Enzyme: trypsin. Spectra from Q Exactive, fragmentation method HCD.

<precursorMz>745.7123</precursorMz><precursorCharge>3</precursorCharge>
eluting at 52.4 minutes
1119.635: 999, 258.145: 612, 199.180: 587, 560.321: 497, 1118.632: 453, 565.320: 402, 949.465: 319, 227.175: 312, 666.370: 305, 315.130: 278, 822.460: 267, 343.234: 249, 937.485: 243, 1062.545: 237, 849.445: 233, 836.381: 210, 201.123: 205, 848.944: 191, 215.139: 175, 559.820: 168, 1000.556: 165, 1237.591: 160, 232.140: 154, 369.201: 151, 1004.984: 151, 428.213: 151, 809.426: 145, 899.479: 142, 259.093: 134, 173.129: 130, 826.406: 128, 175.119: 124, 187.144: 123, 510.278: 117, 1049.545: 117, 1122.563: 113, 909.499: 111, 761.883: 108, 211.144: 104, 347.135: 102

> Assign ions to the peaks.
175.119 is y1, 232.140 is y2, 369.201 is y3, 565.320 is y5, 666.370 is y6, 822.460 is y8, 937.485 is y9, 1122.563 is y11, 1237.591 is y12, 761.883 is y15++, 826.406 is y16++, 1004.984 is y19++, 227.175 is b2, 199.180 is a2, 258.145 is internal GVT

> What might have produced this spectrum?
#1 IIEEVEATLDNADGVTPVHGR - almost certain, 99%

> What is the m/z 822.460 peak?
m/z 822.460 is identified as y8, representing the last 8 residues (GVTPVHGR), charge 1+.

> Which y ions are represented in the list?
y1, y2, y3, y5, y6, y8, y9, y11, y12, y15, y16 and y19.